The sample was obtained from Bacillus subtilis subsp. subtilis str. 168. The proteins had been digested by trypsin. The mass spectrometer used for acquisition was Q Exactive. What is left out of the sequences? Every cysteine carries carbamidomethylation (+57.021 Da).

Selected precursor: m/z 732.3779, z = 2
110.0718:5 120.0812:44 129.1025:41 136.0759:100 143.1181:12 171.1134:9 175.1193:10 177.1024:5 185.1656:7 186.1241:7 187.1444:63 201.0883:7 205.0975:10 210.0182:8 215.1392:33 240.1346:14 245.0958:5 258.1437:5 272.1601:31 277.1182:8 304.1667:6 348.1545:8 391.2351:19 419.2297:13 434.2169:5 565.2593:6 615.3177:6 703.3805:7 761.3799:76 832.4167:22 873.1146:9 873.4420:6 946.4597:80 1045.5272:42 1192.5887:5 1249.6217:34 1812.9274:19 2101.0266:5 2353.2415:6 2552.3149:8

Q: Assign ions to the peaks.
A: 175.1193 is y(1), 434.2169 is y(3), 565.2593 is y(4), 761.3799 is y(6), 832.4167 is y(7), 946.4597 is y(8), 1045.5272 is y(9), 1192.5887 is y(10), 1249.6217 is y(11), 215.1392 is b(2), 272.1601 is b(3), 419.2297 is b(4), 703.3805 is b(7), 615.3177 is b(6)-NH3, 187.1444 is a(2), 391.2351 is a(4), 143.1181 is internal-LG-CO, 171.1134 is internal-LG, 177.1024 is internal-GF-CO, 205.0975 is internal-GF, 304.1667 is internal-GFV, 120.0812 is imm(F)

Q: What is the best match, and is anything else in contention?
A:
#1 TLGFVNAPVMMQR [0.99]

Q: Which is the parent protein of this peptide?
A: Putative aspartate aminotransferase YhdR (yhdR, O07587), residues 277 to 289.